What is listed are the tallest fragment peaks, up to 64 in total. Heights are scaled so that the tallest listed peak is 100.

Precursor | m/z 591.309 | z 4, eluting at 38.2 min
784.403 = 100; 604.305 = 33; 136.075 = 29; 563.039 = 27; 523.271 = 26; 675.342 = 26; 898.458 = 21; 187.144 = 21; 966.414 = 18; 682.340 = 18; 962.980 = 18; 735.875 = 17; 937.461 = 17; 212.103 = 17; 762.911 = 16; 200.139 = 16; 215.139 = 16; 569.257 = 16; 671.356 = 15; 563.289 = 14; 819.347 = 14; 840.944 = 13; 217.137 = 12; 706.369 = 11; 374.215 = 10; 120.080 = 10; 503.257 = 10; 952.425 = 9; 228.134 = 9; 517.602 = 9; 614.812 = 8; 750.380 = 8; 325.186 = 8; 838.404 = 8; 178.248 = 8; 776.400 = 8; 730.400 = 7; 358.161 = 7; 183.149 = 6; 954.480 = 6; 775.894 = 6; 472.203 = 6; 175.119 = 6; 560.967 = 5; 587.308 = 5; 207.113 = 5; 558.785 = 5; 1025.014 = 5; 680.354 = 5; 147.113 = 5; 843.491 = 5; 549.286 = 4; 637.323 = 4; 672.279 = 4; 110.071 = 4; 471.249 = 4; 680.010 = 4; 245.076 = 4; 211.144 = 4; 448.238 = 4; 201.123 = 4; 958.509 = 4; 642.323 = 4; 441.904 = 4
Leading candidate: LPNLEDLPEIRPHYATEAQR
Assignment confidence: firm, 99%
PTMs: none
Molecular formula: C104H164N30O33
Calculated mass: 2361.2077 Da
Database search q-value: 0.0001
Neutral mass: 2361.207 Da
Stretches of unproven order: R11-H13, A18-Q19
Annotated peaks: immonium H at 110.071 | immonium Y at 136.075 | y1+ at 175.119 | a2+ at 183.149 | NL-CO internal at 200.139 | b2+ at 211.144 | PN internal at 212.103 | NL internal at 228.134 | ED internal at 245.076 | b3+ at 325.186 | LED internal at 358.161 | y3+ at 374.215 | NLED internal at 472.203 | y4+ at 503.257 | y13+++ at 523.271 | y14+++ at 560.967 | y19++++ at 563.039 | y19++++ 13C at 563.289 | PNLED internal at 569.257 | y5+ at 604.305 | y10++ at 614.812 | y16+++ at 642.323 | y11++ at 671.356 | y6+ at 675.342 | y17+++ at 680.010 | b6+ at 682.340 | PEIRPH internal at 730.400 | y12++ at 735.875 | y19+++ at 750.380 | b13++ at 762.911 | y13-NH3++ at 775.894 | y13-NH3++ 13C at 776.400 | y13++ at 784.403 | y7+ at 838.404 | y14++ at 840.944 | y15++ at 898.458 | y16++ at 962.980

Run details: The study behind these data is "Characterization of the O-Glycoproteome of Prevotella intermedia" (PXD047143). Species sampled: Prevotella intermedia ATCC 25611 = DSM 20706. Recorded for this sample: strain: ATCC 25611. Digestion of the proteins employed trypsin. These spectra were measured on Orbitrap Fusion Lumos.